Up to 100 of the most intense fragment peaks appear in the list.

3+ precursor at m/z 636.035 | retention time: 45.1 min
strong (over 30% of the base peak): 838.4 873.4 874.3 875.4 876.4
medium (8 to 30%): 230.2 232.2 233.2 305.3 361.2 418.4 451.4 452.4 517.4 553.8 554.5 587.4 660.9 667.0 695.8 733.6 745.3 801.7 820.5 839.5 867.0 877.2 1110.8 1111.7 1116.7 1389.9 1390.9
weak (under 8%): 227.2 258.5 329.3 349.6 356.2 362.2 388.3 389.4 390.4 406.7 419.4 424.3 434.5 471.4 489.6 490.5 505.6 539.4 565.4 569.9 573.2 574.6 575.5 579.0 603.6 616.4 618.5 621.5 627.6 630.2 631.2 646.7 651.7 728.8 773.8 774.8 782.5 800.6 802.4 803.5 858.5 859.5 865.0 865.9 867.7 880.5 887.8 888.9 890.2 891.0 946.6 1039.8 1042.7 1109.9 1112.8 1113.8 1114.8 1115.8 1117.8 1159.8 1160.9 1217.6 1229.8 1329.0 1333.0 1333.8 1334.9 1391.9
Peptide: [+304.2071]-LVGPESK[+304.2071]PEEGR [0.99]
Calculated mass: 1905.0817 Da; Matched intensity: 25%; Bonds covered: 8 of 11; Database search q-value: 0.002; Source protein: Lysyl oxidase homolog 4 (LOXL4, Q96JB6); Species: Homo sapiens; Observed mass: 1905.083 Da; Order taken from the database: S6-K7, P8-E9, G11-R12
Assignments: 838.4 b10^2+, 660.9 b7^2+, 695.8 y10^2+, 418.4 b1, 745.3 y11^2+, 587.4 y5, 232.2 y2, 517.4 b2, 667.0 y9^2+, 553.8 y7^2+, 1390.9 y10 isotope, 1389.9 y10, 361.2 y3, 574.6 b3, 390.4 a1, 800.6 b5, 618.5 y8^2+, 782.5 b5-H2O, 419.4 b1 isotope, 575.5 b3 isotope

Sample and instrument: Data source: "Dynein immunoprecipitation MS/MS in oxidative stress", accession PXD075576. Origin (species): Homo sapiens. Protease for the digest: trypsin. How were the spectra acquired? On Orbitrap Eclipse, using HCD. Low-resolution MS/MS; allow 0.5 m/z on fragment masses.